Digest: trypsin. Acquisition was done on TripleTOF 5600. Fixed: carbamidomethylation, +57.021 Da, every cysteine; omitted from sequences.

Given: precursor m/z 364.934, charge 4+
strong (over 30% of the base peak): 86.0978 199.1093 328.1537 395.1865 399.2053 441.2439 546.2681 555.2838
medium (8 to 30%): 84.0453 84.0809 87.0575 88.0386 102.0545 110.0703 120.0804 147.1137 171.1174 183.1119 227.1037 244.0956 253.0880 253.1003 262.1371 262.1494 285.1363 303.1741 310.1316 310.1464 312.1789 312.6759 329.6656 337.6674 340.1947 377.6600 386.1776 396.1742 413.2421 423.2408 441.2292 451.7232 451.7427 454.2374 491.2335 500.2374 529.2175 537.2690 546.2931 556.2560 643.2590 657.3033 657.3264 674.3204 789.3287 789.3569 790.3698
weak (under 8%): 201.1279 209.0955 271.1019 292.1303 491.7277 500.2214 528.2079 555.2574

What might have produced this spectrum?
{"TPELNLDQFHDK": "99%"}

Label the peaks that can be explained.
mz,ion
84.0453,E-H2O immonium
84.0809,K-NH3 immonium
86.0978,L/I immonium
88.0386,D immonium
102.0545,E immonium
110.0703,H immonium
120.0804,F immonium
147.1137,y1
199.1093,b2
227.1037,int(PE)
244.0956,int(DQ)
262.1371,y2
285.1363,int(FH)
310.1464,b3-H2O
328.1537,b3
337.6674,y5²⁺
386.1776,y6-H2O²⁺
395.1865,y6²⁺
399.2053,y3
413.2421,a4
441.2292,b4
451.7232,y7²⁺
500.2374,y8-NH3²⁺
537.2690,b5-H2O
546.2681,y4
555.2838,b5
657.3033,y5-NH3
674.3204,y5
789.3569,y6